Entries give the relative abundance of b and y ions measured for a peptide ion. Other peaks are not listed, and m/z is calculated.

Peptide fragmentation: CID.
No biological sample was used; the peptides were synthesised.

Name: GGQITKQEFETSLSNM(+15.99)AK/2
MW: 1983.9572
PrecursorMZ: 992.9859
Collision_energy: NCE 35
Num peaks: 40
356.193 9 b4
365.185 3 y3
457.241 29 b5
479.228 12 y4
498.737 3 y9^2+
566.260 36 y5
572.271 6 y10^2+
585.336 11 b6
610.301 1 b11^2+
636.792 6 y11^2+
679.344 22 y6
710.359 6 b13^2+
713.394 48 b7
764.869 13 y13^2+
766.376 54 y7
810.897 10 b15^2+
815.393 47 y14^2+
842.437 46 b8
867.424 72 y8
871.935 23 y15^2+
884.415 24 b16^2+
919.933 25 b17^2+
935.964 16 y16^2+
964.475 28 y17^2+
996.467 2 y9
1118.548 44 b10
1143.535 82 y10
1219.595 27 b11
1272.578 80 y11
1306.627 13 b12
1400.636 100 y12
1419.711 34 b13
1506.743 18 b14
1528.731 30 y13
1620.786 15 b15
1629.779 26 y14
1742.863 3 y15
1767.822 6 b16
1838.859 5 b17
1870.922 1 y16

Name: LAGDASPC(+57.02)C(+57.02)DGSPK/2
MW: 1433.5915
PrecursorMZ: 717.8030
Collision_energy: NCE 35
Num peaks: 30
242.150 1 b3
244.166 6 y2
331.198 4 y3
357.177 7 b4
388.219 5 y4
412.157 1 y7^2+
428.214 6 b5
460.684 5 y8^2+
503.246 8 y5
504.200 3 y9^2+
515.246 12 b6
539.718 1 y10^2+
597.232 1 y11^2+
612.299 1 b7
625.742 15 y12^2+
661.261 6 y13^2+
663.277 5 y6
772.329 2 b8
823.307 3 y7
920.360 100 y8
932.360 3 b9
1007.392 42 y9
1047.387 7 b10
1078.429 15 y10
1104.408 3 b11
1191.441 7 b12
1193.456 2 y11
1250.478 5 y12
1288.493 1 b13
1321.515 1 y13

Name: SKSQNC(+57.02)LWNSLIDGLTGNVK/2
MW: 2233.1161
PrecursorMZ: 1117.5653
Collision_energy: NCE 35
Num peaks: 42
360.224 2 y3
417.246 10 y4
431.225 1 b4
515.301 1 y10^2+
518.293 20 y5
545.268 5 b5
603.272 4 b10^2+
631.377 4 y6
688.399 100 y7
705.298 5 b6
716.356 2 b12^2+
765.420 2 y14^2+
802.380 3 b14^2+
803.426 52 y8
818.383 16 b7
845.435 2 y15^2+
858.922 3 b15^2+
902.457 7 y16^2+
909.446 2 b16^2+
916.510 37 y9
966.486 6 y17^2+
994.978 7 b18^2+
1004.462 26 b8
1010.002 6 y18^2+
1029.594 24 y10
1044.513 16 b19^2+
1118.505 1 b9
1205.537 9 b10
1230.669 51 y12
1318.621 17 b11
1416.748 48 y13
1431.705 30 b12
1529.832 32 y14
1546.732 83 b13
1603.753 5 b14
1689.863 13 y15
1716.837 18 b15
1803.906 9 y16
1817.885 8 b16
1874.906 2 b17
1931.964 2 y17
1988.949 3 b18

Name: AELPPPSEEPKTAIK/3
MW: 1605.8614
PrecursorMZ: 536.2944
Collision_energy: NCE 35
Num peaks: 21
201.087 19 b2
216.644 1 y4^2+
314.171 20 b3
329.218 1 y6^2+
411.224 1 b4
432.282 15 y4
458.261 1 y8^2+
501.777 1 y9^2+
508.277 1 b5
550.303 1 y10^2+
588.301 1 b11^2+
598.830 6 y11^2+
605.329 1 b6
638.825 1 b12^2+
647.356 100 y12^2+
657.429 1 y6
703.898 69 y13^2+
768.419 1 y14^2+
786.472 1 y7
950.447 1 b9
1196.652 1 y11

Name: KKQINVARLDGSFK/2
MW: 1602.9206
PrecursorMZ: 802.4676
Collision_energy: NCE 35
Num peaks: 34
257.197 1 b2
294.181 2 y2
381.213 1 y3
385.256 1 b3
438.235 14 y4
469.798 1 b8^2+
496.780 1 y9^2+
498.340 1 b4
526.340 1 b9^2+
553.262 3 y5
583.854 4 b10^2+
610.343 1 y11^2+
612.365 1 b11^2+
612.383 1 b5
655.881 3 b12^2+
666.346 5 y6
674.373 14 y12^2+
711.451 5 b6
729.415 16 b13^2+
738.420 100 y13^2+
782.488 4 b7
822.447 2 y7
893.484 6 y8
938.589 2 b8
992.552 2 y9
1051.673 2 b9
1106.595 9 y10
1166.700 26 b10
1219.679 7 y11
1223.722 1 b11
1310.754 1 b12
1347.738 5 y12
1457.822 1 b13
1475.833 1 y13

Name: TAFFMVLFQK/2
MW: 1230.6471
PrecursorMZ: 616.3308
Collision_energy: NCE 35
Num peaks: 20
173.092 1 b2
275.171 12 y2
317.700 2 y5^2+
320.160 16 b3
383.220 3 y6^2+
422.240 73 y3
467.229 14 b4
530.288 60 y8^2+
535.324 39 y4
565.807 6 y9^2+
598.269 100 b5
634.392 28 y5
697.338 25 b6
765.433 33 y6
810.422 46 b7
912.501 40 y7
957.490 8 b8
1059.570 43 y8
1085.549 15 b9
1130.607 1 y9